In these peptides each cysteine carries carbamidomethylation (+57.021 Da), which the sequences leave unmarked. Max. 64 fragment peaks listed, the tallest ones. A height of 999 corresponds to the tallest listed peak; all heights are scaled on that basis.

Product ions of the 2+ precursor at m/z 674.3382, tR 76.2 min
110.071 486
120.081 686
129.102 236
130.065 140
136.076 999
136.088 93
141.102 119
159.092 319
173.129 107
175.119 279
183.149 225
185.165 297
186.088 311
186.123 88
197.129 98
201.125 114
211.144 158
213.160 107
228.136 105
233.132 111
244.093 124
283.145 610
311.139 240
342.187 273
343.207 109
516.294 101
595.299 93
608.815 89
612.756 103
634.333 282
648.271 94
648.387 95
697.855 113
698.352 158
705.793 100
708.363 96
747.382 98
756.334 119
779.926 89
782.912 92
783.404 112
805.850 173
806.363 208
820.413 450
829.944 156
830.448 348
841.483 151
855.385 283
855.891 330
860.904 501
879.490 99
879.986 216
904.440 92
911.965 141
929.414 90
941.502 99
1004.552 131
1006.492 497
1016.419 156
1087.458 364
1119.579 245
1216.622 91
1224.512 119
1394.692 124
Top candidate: MPIWWYQPAR
Conf.: 99%
PTMs: none; Formula: C66H90N16O13S; Precursor error: +1.8 ppm; Explained intensity: 27%; Bond coverage: 7 of 9; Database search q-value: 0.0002; Source protein: Ubiquitin carboxyl-terminal hydrolase 40 (Usp40, Q8BWR4); Protein positions: 935-944; Species: Mus musculus; Residues whose order the peaks leave open: Y6-Q7, P8-A9
Peak assignments:
mz,ion
136.076,imm. Y
159.092,imm. W
175.119,y1
342.187,b3
343.207,y3
608.815,y9^2
634.333,y5
820.413,y6
1006.492,y7
1119.579,y8
1216.622,y9

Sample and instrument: The analysed material came from Mus musculus. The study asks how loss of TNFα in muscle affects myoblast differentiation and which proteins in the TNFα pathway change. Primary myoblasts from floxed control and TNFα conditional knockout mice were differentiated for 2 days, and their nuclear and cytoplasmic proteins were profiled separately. Recorded for this sample: material: primary myoblasts; genotype: floxed control (Tnf flox); time: 2 days differentiation; extract: cytoplasmic protein fraction. The proteins underwent trypsin digestion. The mass spectrometer used was Orbitrap Exploris 480, with HCD as the fragmentation method.